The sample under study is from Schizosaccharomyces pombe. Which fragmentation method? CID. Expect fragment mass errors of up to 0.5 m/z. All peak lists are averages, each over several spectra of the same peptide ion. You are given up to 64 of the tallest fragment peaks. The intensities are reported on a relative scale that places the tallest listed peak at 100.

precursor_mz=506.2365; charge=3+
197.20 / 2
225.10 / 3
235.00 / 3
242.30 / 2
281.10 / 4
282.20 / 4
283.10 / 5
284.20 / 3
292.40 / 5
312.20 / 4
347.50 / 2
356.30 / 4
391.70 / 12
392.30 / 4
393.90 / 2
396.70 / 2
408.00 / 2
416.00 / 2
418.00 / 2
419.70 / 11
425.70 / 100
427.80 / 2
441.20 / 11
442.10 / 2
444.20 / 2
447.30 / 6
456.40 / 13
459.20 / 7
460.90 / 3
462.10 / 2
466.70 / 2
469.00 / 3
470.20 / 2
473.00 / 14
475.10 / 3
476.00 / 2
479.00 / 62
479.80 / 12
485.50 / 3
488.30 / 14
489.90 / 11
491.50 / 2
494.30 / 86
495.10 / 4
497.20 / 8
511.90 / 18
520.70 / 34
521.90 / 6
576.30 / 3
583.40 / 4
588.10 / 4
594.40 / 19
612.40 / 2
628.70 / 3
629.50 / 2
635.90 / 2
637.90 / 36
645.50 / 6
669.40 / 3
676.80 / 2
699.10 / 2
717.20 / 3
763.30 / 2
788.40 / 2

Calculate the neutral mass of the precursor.
1515.688 Da, i.e. (m/z − 1.00728) × 3.

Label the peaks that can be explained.
b2-H2O	225.10
b3-H2O	312.20
y6^2	356.30
y7^2	391.70
y11-H2O^3	419.70
y11^3	425.70
y8^2	456.40
y9-H2O^2	511.90
y9^2	520.70
y5	583.40
y10^2	594.40
y11^2	637.90

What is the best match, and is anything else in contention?
ELSM(ox)EEAQGHLEK, probability 99%